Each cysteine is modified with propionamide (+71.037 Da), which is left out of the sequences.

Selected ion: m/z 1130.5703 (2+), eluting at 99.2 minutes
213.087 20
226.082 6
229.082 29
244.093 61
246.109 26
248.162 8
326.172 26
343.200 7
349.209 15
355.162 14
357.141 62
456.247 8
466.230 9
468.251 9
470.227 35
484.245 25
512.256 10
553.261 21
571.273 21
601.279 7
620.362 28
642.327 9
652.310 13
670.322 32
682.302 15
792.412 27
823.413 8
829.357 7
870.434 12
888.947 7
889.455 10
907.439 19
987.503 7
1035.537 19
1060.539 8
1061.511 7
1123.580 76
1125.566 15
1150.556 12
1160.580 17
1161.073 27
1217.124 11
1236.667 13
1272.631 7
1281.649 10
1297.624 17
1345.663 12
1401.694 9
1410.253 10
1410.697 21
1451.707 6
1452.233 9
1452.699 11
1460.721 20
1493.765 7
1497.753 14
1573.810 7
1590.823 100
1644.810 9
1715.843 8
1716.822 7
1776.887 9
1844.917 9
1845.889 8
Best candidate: ASPDLWPEQLPGVAEFAASFK
Confidence in the match: 0.90
Elemental formula: C106H154N24O31; Monoisotopic mass: 2259.1212 Da; Mass error: +2.2 ppm; Explained intensity: 33%; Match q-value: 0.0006; Source protein: Protein lin-52 homolog (LIN52, Q52LA3); Protein's organism: Homo sapiens; Order taken from the database: A1-L5, E8-Q9, P11-V13, A14-K21
Peaks accounted for: 326.17 [PDL internal] | 355.16 [PEQ internal] | 456.25 [a5] | 466.23 [b5-H2O] | 484.25 [b5] | 642.33 [a6] | 652.31 [b6-H2O] | 670.32 [b6] | 870.43 [y8] | 888.95 [y16++] | 889.46 [y16++ isotope] | 1123.58 [y11] | 1236.67 [y12] | 1493.77 [y14] | 1573.81 [y15-NH3] | 1590.82 [y15] | 1776.89 [y16]

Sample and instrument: Sample: Homo sapiens. Digest: trypsin. The mass spectrometer used was Q Exactive HF, with HCD as the fragmentation method.